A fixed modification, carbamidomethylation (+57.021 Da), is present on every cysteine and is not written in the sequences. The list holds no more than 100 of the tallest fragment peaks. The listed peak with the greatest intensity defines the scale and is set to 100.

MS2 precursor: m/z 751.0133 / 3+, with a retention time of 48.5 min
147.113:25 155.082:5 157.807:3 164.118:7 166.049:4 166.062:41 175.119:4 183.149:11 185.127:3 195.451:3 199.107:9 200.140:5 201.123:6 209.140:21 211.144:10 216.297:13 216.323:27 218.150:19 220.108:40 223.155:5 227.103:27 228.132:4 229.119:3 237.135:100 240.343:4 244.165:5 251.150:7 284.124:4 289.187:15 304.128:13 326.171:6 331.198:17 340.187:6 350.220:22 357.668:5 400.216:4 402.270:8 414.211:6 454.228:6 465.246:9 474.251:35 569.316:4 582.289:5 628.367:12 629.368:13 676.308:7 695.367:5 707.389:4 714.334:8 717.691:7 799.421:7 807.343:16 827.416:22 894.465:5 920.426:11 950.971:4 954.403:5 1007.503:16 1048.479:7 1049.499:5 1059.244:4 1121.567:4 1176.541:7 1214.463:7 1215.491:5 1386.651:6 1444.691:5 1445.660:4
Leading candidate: YREAHGLPIMESNCFDPSK (confidence 90%)
Elemental formula: C97H147N27O31S2
Calculated monoisotopic mass: 2250.0198 Da
Share of listed intensity explained: 13%
Bond coverage: 5 of 18
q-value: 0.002
Taxon: Bos taurus
Ion assignments: y1 at 147.113, y3 at 331.198, b6(2+) at 357.668, b7(2+) at 414.211, b8-NH3(2+) at 454.228, b6 at 714.334, a7 at 799.421, b7 at 827.416, y8 at 954.403

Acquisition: Origin (species): Bos taurus. Experimental condition: material: anterior pituitary; time: 21 weeks of age. Protease: trypsin. Setup: Q Exactive HF, HCD.